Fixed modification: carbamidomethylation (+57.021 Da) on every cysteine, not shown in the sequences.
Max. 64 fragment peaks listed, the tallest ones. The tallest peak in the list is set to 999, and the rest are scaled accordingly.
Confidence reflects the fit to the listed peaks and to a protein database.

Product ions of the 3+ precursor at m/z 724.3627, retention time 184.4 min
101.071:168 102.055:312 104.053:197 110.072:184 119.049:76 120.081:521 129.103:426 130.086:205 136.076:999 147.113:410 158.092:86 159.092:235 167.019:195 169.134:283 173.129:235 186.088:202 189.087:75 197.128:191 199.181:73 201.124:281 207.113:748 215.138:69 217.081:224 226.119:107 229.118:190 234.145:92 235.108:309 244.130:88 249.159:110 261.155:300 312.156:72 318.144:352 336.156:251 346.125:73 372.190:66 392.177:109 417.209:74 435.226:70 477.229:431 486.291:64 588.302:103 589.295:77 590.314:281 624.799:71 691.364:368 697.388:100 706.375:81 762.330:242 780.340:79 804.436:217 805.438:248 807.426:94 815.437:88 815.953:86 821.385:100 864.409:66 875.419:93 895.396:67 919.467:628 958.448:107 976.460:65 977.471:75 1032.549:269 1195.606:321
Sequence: SFTVTDEPVYIDLTLSENK
Conf.: high
Competing matches: none found
Monoisotopic mass: 2170.0681 Da | Mass error: -0.9 ppm | Matched intensity: 76% | Bonds covered: 13 of 18 | Precursor neutral mass: 2170.066 Da | Order taken from the database: S1-F2, T5-E7, P8-V9, S16-E17
Assignments: 147.113 is y1, 261.155 is y2, 477.229 is y4, 590.314 is y5, 691.364 is y6, 804.436 is y7, 919.467 is y8, 1032.549 is y9, 1195.606 is y10, 235.108 is b2, 336.156 is b3, 435.226 is b4, 780.340 is b7, 976.460 is b9, 129.103 is y1-H2O, 130.086 is y1-NH3, 244.130 is y2-NH3, 372.190 is y3-H2O, 318.144 is b3-H2O, 417.209 is b4-H2O, 762.330 is b7-H2O, 958.448 is b9-H2O, 207.113 is a2, 169.134 is internal PV-CO, 173.129 is internal TV-CO, 189.087 is internal TD-CO, 197.128 is internal PV, 201.124 is internal TV, 215.138 is internal LT, 217.081 is internal TD, 229.118 is internal ID, 346.125 is internal TDE, 588.302 is internal PVYID, 102.055 is immonium E, 120.081 is immonium F, 136.076 is immonium Y, 977.471 is b9 13C

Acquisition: Biological source: Homo sapiens. Sample conditions: method: Q Exactive, LC-MS/MS. For these spectra the fragmentation method was HCD.